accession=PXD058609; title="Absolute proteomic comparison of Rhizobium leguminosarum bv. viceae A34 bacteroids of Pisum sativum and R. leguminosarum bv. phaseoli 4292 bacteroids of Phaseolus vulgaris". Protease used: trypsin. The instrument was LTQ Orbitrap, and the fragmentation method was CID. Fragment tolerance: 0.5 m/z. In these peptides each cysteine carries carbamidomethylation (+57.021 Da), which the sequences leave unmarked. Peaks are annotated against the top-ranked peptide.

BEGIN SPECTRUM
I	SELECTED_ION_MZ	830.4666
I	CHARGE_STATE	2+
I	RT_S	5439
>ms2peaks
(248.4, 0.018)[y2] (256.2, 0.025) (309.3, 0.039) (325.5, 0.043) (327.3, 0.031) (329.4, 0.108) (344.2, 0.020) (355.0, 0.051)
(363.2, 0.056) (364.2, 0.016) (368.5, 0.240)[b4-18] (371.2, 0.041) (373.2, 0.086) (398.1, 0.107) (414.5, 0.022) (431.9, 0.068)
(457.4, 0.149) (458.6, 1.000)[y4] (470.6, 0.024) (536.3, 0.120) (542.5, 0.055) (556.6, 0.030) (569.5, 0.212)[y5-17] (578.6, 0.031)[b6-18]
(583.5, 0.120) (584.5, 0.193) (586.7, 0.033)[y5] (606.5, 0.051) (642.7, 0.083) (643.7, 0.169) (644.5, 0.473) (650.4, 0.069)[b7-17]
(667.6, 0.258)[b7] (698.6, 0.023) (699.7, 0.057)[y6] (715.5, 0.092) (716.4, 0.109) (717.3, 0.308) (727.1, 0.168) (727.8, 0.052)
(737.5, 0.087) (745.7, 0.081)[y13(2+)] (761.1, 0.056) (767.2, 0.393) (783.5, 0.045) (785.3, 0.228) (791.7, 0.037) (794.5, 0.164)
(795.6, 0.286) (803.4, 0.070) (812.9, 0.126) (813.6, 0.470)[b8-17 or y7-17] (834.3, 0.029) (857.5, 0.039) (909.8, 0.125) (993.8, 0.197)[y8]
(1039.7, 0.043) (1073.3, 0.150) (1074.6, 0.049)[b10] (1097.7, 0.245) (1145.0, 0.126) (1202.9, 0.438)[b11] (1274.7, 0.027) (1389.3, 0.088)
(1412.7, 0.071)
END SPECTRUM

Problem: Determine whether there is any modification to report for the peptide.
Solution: None to report.

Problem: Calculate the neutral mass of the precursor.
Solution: Neutral mass: 1658.919 Da; formula: (m/z − 1.00728) × 2.

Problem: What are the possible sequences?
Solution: AVTNPLAYMLQPITK
Posterior probability: 85%
Other contenders: none

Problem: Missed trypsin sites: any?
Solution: No missed sites.

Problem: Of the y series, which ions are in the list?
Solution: y2, y4, y5, y6, y8 and y13.

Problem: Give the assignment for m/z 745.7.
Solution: The peak at m/z 745.7 is the ion y13(2+), which here means the last 13 residues (TNPLAYMLQPITK), charge 2+.